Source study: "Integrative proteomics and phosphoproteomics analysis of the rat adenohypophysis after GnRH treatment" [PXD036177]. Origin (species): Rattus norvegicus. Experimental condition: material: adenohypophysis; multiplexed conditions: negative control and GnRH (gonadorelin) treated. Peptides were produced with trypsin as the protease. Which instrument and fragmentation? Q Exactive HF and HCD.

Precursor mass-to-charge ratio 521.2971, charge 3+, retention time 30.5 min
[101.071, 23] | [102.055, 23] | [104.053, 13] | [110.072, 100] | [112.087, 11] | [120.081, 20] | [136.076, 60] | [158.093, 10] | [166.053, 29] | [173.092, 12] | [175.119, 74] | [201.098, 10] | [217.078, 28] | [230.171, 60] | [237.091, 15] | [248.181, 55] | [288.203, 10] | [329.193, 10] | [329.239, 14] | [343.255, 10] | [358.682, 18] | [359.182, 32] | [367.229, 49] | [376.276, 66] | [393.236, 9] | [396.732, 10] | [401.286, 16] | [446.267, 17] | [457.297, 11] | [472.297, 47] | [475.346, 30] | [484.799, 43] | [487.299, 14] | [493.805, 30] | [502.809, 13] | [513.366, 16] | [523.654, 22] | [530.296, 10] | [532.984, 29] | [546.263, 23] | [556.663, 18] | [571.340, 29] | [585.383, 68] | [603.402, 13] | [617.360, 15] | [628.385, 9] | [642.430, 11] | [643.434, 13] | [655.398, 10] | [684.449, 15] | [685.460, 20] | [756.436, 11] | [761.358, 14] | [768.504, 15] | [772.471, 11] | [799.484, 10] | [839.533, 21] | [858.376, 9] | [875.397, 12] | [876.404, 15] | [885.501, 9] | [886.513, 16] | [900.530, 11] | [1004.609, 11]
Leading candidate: [TMT6plex]-VQPTHVIHLAAM[Oxidation]
Match probability: 99%
Elemental formula: C67[13C]4H117N18[15N]O18S | Mass error: +2.9 ppm | Bond coverage: 9 of 11 | Order taken from the database: P3-T4, L9-A10
Fragment ions: 166.053 y1; 237.091 y2; 329.239 b1; 457.297 b2; 655.398 b4; 396.732 b5^2; 446.267 b6^2; 1004.609 b7; 502.809 b7^2; 571.340 b8^2; 102.055 y1-CH4SO; 173.092 y2-CH4SO; 493.805 b7-H2O^2; 101.071 Q immonium; 104.053 M immonium; 110.072 H immonium; 230.171 intact tag